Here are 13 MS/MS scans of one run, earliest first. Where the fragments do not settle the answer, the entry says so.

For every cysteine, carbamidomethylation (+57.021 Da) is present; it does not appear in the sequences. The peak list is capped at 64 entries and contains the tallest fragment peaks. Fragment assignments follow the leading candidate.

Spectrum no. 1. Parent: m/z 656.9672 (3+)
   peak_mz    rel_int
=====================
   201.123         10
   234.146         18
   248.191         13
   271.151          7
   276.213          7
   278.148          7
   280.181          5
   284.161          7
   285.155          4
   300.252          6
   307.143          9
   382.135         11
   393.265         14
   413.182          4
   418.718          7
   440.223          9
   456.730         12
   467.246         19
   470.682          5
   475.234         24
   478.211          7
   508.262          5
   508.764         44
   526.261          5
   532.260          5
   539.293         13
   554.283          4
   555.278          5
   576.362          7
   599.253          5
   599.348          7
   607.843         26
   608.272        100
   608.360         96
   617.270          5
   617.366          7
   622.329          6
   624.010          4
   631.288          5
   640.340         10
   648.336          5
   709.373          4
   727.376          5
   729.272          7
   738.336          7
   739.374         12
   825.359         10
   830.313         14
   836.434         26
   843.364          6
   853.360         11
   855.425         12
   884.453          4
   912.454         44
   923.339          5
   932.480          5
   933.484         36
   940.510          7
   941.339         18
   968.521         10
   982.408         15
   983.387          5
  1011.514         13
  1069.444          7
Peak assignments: 307.143 (y2), 475.234 (y4), 729.272 (y6), 830.313 (y7), 440.223 (b4), 539.293 (b5), 640.340 (b6), 727.376 (b7), 855.425 (b8), 912.454 (b9), 456.730 (b9^2+), 1011.514 (b10), 631.288 (y6-H3PO4), 941.339 (y8-NH3), 470.682 (y8-H2O^2+), 622.329 (b6-H2O), 709.373 (b7-H2O), 884.453 (a9), 285.155 (internal-QGV)
Sequence: RGPEVTSQGVQTSS(+79.97)PACK
Probability correct: 75%
Other contenders: RGPEVTSQGVQTS(+79.97)SPACK (prob. 20%)

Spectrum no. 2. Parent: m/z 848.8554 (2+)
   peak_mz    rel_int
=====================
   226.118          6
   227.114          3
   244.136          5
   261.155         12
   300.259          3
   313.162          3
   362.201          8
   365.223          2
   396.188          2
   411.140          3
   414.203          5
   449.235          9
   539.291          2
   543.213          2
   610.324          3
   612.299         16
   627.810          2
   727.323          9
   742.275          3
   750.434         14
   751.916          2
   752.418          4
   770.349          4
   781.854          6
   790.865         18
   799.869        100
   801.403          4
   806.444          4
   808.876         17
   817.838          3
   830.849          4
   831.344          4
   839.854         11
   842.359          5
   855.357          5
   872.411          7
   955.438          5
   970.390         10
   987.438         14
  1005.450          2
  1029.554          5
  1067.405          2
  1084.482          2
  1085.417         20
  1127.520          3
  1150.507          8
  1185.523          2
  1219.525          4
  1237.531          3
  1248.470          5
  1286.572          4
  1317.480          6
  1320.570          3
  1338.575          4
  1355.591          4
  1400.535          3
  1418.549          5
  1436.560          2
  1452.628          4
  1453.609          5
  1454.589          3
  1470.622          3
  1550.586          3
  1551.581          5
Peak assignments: 261.155 (y2), 362.201 (y3), 449.235 (y4), 612.299 (y5), 727.323 (y6), 842.359 (y7), 955.438 (y8), 1084.482 (y9), 1185.523 (y10), 1286.572 (y11), 244.136 (b2), 411.140 (b3), 742.275 (b6), 855.357 (b7), 970.390 (b8), 1085.417 (b9), 543.213 (b9^2+), 1248.470 (b10), 1436.560 (b12), 1550.586 (b13), 1355.591 (y12-H3PO4), 227.114 (b2-NH3), 313.162 (b3-H3PO4), 414.203 (b4-H3PO4), 872.411 (b8-H3PO4), 987.438 (b9-H3PO4), 1067.405 (b9-H2O), 1150.507 (b10-H3PO4), 1237.531 (b11-H3PO4), 1317.480 (b11-H2O), 1338.575 (b12-H3PO4), 1418.549 (b12-H2O), 1452.628 (b13-H3PO4), 799.869 (precursor-H3PO4^2+), 839.854 (precursor-H2O^2+), 1551.581 (b13 M+1)
Sequence: SRS(+79.97)TTELDDYSTNK
Probability correct: 98%

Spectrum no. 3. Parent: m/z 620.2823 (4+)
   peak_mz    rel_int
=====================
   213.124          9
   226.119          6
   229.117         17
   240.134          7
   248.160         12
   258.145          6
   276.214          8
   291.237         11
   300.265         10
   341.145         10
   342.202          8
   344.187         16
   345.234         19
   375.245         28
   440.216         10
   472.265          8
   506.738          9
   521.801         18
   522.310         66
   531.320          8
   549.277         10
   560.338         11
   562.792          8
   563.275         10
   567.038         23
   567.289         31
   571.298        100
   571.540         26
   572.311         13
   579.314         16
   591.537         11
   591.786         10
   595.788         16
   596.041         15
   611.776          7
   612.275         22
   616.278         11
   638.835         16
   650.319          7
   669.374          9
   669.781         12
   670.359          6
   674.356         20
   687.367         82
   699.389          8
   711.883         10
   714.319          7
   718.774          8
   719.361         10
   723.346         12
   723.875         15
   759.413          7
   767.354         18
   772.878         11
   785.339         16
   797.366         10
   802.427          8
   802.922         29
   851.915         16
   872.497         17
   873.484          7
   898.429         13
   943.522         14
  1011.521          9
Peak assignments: 248.160 (y2), 687.367 (y6), 344.187 (y6^2+), 872.497 (y8), 943.522 (y9), 472.265 (y9^2+), 521.801 (y10^2+), 579.314 (y11^2+), 719.361 (y13^2+), 258.145 (b2), 718.774 (b11^2+), 572.311 (y5-H2O), 670.359 (y13-H3PO4^2+), 240.134 (b2-H2O), 612.275 (b10-H3PO4^2+), 669.781 (b11-H3PO4^2+), 595.788 (precursor-H3PO4^4+), 341.145 (internal-PNE), 440.216 (internal-PNEV), 596.041 (precursor-H3PO4^4+ M+1)
Sequence: KES(+79.97)KEEETS(+79.97)IDVAGKPNEVTK
Probability correct: 50%
Other contenders: KESKEEET(+79.97)S(+79.97)IDVAGKPNEVTK (prob. 30%); KES(+79.97)KEEET(+79.97)SIDVAGKPNEVTK (prob. 10%)

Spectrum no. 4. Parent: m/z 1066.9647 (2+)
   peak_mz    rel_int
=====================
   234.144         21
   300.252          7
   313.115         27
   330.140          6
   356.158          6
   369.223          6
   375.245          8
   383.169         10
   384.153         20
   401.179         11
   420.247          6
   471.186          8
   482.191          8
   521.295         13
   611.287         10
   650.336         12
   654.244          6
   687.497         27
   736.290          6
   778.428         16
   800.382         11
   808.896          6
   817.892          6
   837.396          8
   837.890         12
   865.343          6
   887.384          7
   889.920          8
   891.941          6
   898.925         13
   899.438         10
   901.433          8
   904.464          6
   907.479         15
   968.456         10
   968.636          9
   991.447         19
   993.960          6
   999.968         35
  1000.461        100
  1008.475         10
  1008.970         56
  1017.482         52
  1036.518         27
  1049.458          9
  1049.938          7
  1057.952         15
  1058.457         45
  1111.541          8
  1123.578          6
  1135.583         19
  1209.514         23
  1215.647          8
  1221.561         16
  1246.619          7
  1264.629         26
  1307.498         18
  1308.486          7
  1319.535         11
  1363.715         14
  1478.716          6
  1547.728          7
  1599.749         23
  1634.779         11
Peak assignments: 234.144 (y2), 420.247 (y4), 521.295 (y5), 650.336 (y6), 778.428 (y7), 907.479 (y8), 1036.518 (y9), 1135.583 (y10), 1264.629 (y11), 1363.715 (y12), 1478.716 (y13), 330.140 (b3), 401.179 (b4), 1246.619 (y11-H2O), 1547.728 (y14-H3PO4), 1634.779 (y15-H3PO4), 817.892 (y15-H3PO4^2+), 313.115 (b3-NH3), 383.169 (b4-H2O), 384.153 (b4-NH3), 471.186 (b5-NH3), 1057.952 (precursor-H2O^2+), 1058.457 (precursor-NH3^2+)
Sequence: QSNASS(+79.97)DVEVEEKETSVSK
Probability correct: 95%

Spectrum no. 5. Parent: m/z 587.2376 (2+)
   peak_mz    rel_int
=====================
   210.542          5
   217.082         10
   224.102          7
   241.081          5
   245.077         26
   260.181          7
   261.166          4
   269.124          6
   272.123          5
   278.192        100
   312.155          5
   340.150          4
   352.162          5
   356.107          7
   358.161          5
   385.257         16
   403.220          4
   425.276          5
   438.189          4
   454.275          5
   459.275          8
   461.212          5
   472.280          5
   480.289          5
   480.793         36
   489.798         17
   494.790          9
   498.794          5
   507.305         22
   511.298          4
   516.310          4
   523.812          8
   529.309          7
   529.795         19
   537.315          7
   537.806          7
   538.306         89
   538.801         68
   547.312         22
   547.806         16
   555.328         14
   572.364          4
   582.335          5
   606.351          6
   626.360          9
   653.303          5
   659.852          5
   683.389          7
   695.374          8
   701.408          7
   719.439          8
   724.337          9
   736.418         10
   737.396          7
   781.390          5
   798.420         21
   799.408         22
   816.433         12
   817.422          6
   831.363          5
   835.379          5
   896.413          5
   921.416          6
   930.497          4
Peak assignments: 385.257 (y3), 653.303 (y5), 724.337 (y6), 454.275 (y4-H3PO4), 555.328 (y5-H3PO4), 626.360 (y6-H3PO4), 835.379 (y7-NH3), 921.416 (y8-H3PO4), 461.212 (y8-H3PO4^2+), 224.102 (b3-H3PO4), 352.162 (b4-H3PO4)
Sequence: GPS(+79.97)QATS(+79.97)PIR
Probability correct: 80%
Other contenders: GPS(+79.97)QAT(+79.97)SPIR (prob. 10%)

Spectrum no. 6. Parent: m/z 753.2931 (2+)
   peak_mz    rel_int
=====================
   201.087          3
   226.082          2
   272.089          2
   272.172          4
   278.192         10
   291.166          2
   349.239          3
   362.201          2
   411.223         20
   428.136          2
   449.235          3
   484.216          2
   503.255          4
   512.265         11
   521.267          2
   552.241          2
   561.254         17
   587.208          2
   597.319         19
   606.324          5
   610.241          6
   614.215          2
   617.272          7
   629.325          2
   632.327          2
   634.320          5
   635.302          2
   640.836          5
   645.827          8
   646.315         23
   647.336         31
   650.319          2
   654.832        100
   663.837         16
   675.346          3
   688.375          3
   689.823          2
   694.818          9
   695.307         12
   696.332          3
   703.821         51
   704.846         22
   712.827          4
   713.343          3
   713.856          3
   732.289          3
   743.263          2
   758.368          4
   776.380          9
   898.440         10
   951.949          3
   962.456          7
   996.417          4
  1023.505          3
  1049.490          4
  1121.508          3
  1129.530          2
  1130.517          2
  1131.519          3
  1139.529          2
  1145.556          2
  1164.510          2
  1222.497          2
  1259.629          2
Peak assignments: 291.166 (y3), 362.201 (y4), 449.235 (y5), 647.336 (y7), 776.380 (y8), 962.456 (y9), 1049.490 (y10), 1164.510 (y11), 629.325 (y7-H2O), 758.368 (y8-H2O), 617.272 (y12-H3PO4^2+)
Sequence: SSS(+79.97)DSWEPTSAGSK
Probability correct: 65%
Other contenders: S(+79.97)SSDSWEPTSAGSK (prob. 15%)

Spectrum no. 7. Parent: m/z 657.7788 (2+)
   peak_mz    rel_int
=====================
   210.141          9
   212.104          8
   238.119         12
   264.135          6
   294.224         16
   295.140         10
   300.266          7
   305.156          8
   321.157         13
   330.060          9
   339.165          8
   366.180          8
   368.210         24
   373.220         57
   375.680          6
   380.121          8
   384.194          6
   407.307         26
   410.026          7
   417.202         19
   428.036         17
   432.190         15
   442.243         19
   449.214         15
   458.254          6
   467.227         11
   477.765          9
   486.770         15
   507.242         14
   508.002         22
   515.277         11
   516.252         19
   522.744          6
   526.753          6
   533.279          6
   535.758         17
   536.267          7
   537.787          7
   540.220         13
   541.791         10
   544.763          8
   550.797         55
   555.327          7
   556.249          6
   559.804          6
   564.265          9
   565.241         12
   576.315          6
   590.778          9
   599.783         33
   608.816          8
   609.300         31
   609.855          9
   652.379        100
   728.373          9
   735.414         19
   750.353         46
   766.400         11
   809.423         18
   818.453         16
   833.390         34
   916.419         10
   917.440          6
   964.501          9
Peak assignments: 373.220 (y3), 540.220 (y4), 750.353 (y6), 375.680 (y6^2+), 565.241 (y9^2+), 384.194 (b5), 442.243 (y4-H3PO4), 555.327 (y5-H3PO4), 652.379 (y6-H3PO4), 833.390 (y7-H3PO4), 417.202 (y7-H3PO4^2+), 516.252 (y9-H3PO4^2+), 544.763 (y10-H3PO4^2+), 366.180 (b5-H2O), 467.227 (b6-H3PO4), 212.104 (internal-GGP), 380.121 (internal-PTT(+79.97))
Sequence: AGGPTT(+79.97)PLS(+79.97)PTR
Probability correct: 98%

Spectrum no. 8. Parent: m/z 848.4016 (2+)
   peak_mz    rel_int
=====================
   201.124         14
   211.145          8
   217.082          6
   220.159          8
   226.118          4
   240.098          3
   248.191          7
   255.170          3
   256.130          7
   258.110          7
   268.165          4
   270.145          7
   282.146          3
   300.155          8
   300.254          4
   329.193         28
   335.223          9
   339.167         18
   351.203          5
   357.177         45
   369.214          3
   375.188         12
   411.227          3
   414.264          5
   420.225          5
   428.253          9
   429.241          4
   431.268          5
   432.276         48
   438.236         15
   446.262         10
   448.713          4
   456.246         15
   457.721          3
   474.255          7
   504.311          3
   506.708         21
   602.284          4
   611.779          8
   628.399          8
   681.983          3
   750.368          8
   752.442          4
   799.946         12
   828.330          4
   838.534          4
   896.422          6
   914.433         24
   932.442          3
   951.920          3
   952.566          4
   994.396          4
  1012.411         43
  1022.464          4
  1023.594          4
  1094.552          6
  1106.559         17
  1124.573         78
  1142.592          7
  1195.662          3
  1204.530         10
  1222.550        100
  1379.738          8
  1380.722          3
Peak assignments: 329.193 (y3), 828.330 (y8), 1012.411 (y10), 506.708 (y10^2+), 1222.550 (y12), 611.779 (y12^2+), 201.124 (b2), 375.188 (b4), 474.255 (b5), 914.433 (y10-H3PO4), 994.396 (y10-H2O), 457.721 (y10-H3PO4^2+), 1124.573 (y12-H3PO4), 1204.530 (y12-H2O), 270.145 (b3-H2O), 357.177 (b4-H2O), 456.246 (b5-H2O), 446.262 (a5), 211.145 (internal-PL)
Sequence: VTSSVPLPSGSTSS(+79.97)PGR
Probability correct: 65%
Other contenders: VTSSVPLPSGSTS(+79.97)SPGR (prob. 10%); VTSSVPLPSGST(+79.97)SSPGR (prob. 5%); VTSSVPLPSGS(+79.97)TSSPGR (prob. 5%)

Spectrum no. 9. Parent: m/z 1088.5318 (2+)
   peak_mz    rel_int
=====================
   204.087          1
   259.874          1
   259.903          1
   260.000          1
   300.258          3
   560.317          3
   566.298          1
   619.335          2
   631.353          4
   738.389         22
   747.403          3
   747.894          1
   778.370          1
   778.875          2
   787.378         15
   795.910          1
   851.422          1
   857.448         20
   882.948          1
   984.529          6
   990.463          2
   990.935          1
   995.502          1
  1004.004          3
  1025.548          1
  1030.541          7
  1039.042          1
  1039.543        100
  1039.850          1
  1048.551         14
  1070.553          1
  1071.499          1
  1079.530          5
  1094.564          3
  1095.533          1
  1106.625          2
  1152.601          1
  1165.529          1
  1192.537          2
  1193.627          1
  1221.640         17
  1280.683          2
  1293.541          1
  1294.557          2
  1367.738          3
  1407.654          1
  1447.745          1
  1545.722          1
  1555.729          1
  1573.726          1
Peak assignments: 560.317 (y5), 631.353 (y6), 857.448 (y8), 1192.537 (y11), 787.378 (y15^2+), 984.529 (b9), 1545.722 (b14), 1094.564 (y11-H3PO4), 1555.729 (y15-H2O), 738.389 (y15-H3PO4^2+), 778.370 (y15-H2O^2+), 795.910 (y16-H3PO4^2+), 1221.640 (b12-H3PO4), 1447.745 (b14-H3PO4), 1039.543 (precursor-H3PO4^2+), 1079.530 (precursor-H2O^2+), 778.875 (y15-H2O^2+ M+1)
Sequence: VFLQDGPARPAS(+79.97)PEAGNTLR
Probability correct: 90%

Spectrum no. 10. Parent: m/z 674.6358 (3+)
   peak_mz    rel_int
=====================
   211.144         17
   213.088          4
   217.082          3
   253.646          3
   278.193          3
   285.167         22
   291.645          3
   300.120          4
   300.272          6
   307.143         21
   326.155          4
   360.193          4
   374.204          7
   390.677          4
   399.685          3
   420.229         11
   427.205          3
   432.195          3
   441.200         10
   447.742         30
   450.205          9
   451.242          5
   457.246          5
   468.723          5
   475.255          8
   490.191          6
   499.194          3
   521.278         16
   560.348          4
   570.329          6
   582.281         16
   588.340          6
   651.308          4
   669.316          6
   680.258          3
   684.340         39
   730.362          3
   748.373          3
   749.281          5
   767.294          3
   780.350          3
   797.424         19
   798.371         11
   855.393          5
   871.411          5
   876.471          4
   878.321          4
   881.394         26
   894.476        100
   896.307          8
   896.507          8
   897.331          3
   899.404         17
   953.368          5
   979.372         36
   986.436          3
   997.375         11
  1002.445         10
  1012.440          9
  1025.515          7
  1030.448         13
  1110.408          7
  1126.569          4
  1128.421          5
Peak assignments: 307.143 (y2), 420.229 (y3), 521.278 (y4), 684.340 (y5), 797.424 (y6), 894.476 (y7), 447.742 (y7^2+), 1025.515 (y8), 1126.569 (y9), 285.167 (b2), 680.258 (b5), 767.294 (b6), 997.375 (b8), 499.194 (b8^2+), 1128.421 (b9), 876.471 (y7-H2O), 451.242 (b4-H3PO4), 582.281 (b5-H3PO4), 291.645 (b5-H3PO4^2+), 669.316 (b6-H3PO4), 749.281 (b6-H2O), 878.321 (b7-H2O), 399.685 (b7-H3PO4^2+), 899.404 (b8-H3PO4), 979.372 (b8-H2O), 450.205 (b8-H3PO4^2+), 490.191 (b8-H2O^2+), 1030.448 (b9-H3PO4), 1110.408 (b9-H2O), 211.144 (internal-PL), 217.082 (internal-SE), 374.204 (internal-PLY), 475.255 (internal-PLYT), 588.340 (internal-PLYTL), 748.373 (internal-PLYTLC)
Sequence: RQPS(+79.97)MSETMPLYTLCK
Probability correct: 99%

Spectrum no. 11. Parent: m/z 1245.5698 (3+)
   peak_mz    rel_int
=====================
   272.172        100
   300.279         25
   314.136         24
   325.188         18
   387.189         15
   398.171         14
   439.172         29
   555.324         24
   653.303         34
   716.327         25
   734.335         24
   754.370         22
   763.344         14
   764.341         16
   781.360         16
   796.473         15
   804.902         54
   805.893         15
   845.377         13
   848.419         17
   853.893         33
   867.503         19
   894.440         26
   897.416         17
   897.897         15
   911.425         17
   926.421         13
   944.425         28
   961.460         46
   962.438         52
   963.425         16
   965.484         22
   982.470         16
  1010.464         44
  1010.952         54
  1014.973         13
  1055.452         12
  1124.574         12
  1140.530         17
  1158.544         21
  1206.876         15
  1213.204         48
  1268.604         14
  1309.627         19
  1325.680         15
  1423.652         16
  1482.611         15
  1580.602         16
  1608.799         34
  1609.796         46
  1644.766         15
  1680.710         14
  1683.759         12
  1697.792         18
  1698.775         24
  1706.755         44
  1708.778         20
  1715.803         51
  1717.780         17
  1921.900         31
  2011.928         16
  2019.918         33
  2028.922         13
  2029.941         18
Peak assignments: 272.172 (y2), 439.172 (y3), 653.303 (y5), 781.360 (y6), 894.440 (y7), 965.484 (y8), 1309.627 (y11), 1423.652 (y12), 1706.755 (y15), 853.893 (y15^2+), 897.416 (y16^2+), 2019.918 (y18), 1010.464 (y18^2+), 387.189 (b3), 734.335 (b6), 962.438 (b8), 1158.544 (b10), 1644.766 (b14), 1715.803 (b15), 2028.922 (b18), 1014.973 (b18^2+), 555.324 (y5-H3PO4), 763.344 (y6-H2O), 764.341 (y6-NH3), 796.473 (y7-H3PO4), 867.503 (y8-H3PO4), 1325.680 (y12-H3PO4), 1608.799 (y15-H3PO4), 804.902 (y15-H3PO4^2+), 845.377 (y15-NH3^2+), 848.419 (y16-H3PO4^2+), 1921.900 (y18-H3PO4), 961.460 (y18-H3PO4^2+), 716.327 (b6-H2O), 944.425 (b8-H2O), 1140.530 (b10-H2O), 1268.604 (b11-H2O), 1697.792 (b15-H2O), 1698.775 (b15-NH3), 2011.928 (b18-NH3), 314.136 (internal-EPS), 325.188 (internal-PVQ), 398.171 (internal-PGEN), 1609.796 (y15-H3PO4 M+1), 2029.941 (b18 M+1)
Sequence: EKEPSYPMPVQETQAPESPGENSEQALQTLS(+79.97)PR
Probability correct: 99%

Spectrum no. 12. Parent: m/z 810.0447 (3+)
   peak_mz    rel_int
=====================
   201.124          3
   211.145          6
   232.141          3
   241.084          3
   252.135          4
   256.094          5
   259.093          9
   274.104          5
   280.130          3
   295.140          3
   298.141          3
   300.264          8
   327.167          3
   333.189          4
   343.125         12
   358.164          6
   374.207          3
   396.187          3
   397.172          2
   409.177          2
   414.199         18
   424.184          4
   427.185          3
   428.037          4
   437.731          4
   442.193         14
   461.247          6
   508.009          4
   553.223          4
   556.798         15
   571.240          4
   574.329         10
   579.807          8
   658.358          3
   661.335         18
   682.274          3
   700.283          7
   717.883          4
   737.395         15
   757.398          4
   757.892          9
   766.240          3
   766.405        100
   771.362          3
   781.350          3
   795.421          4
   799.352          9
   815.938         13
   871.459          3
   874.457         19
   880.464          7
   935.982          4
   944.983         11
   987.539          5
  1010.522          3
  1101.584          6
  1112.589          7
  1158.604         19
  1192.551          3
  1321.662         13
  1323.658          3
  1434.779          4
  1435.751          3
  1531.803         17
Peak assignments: 232.141 (y2), 333.189 (y3), 461.247 (y4), 574.329 (y5), 737.395 (y6), 874.457 (y7), 437.731 (y7^2+), 987.539 (y8), 1101.584 (y9), 1158.604 (y10), 579.807 (y10^2+), 1321.662 (y11), 661.335 (y11^2+), 717.883 (y12^2+), 1531.803 (y13), 766.405 (y13^2+), 815.938 (y14^2+), 880.464 (y15^2+), 944.983 (y16^2+), 274.104 (b3), 757.398 (y13-H2O^2+), 757.892 (y13-NH3^2+), 871.459 (y15-H2O^2+), 935.982 (y16-H2O^2+), 256.094 (b3-H2O), 343.125 (b4-H3PO4), 442.193 (b5-H3PO4), 571.240 (b6-H3PO4), 700.283 (b7-H3PO4), 799.352 (b8-H3PO4), 211.145 (internal-PL), 241.084 (internal-EE-H2O), 259.093 (internal-EE), 358.164 (internal-VEE), 374.207 (internal-PLY), 658.358 (internal-PLYGNL)
Sequence: SGES(+79.97)VEEVPLYGNLHYLQTGR
Probability correct: 95%
Other contenders: S(+79.97)GESVEEVPLYGNLHYLQTGR (prob. 5%)

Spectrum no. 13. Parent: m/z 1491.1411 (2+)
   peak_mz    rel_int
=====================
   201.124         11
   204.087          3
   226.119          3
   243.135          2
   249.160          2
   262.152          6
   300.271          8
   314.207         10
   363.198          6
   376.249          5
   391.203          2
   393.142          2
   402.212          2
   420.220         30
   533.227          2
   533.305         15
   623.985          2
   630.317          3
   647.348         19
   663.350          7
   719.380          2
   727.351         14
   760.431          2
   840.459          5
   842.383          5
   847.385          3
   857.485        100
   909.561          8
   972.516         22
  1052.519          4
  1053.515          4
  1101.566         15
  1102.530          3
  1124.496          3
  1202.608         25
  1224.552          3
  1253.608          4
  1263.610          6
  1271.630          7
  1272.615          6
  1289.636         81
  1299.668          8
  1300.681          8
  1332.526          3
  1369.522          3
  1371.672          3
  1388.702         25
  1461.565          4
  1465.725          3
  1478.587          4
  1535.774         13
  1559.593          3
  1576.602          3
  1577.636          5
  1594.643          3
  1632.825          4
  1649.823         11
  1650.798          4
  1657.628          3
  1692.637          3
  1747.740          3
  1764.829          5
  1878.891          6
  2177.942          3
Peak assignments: 262.152 (y2), 363.198 (y3), 420.220 (y4), 533.305 (y5), 647.348 (y6), 760.431 (y7), 857.485 (y8), 972.516 (y9), 1101.566 (y10), 1202.608 (y11), 1289.636 (y12), 1388.702 (y13), 1535.774 (y14), 1649.823 (y15), 1764.829 (y16), 1878.891 (y17), 201.124 (b2), 314.207 (b3), 1692.637 (b14), 402.212 (y4-H2O), 630.317 (y6-NH3), 840.459 (y8-NH3), 1271.630 (y12-H2O), 1272.615 (y12-NH3), 1371.672 (y13-NH3), 2177.942 (y20-H3PO4), 1594.643 (b14-H3PO4), 393.142 (internal-YND)
Sequence: TVLYNDDS(+79.97)DNDNFVSTEDPLNLGTSR
Probability correct: 95%

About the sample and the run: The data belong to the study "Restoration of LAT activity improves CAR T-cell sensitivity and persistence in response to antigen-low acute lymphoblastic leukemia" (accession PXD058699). Species of origin: Homo sapiens. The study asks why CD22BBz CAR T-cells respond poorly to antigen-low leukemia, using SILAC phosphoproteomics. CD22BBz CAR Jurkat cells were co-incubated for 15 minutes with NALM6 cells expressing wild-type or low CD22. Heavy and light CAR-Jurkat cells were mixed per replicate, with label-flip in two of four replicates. Recorded for this sample: strain: Jurkat (CD22BBz CAR clone) co-incubated with NALM6; material: cells; time: 15 min co-incubation; extract: phosphopeptides (TiO2 and Fe-NTA enrichment); fraction: high pH fraction 5. The sample was digested using trypsin. Instrument and fragmentation method: Q Exactive HF-X, HCD.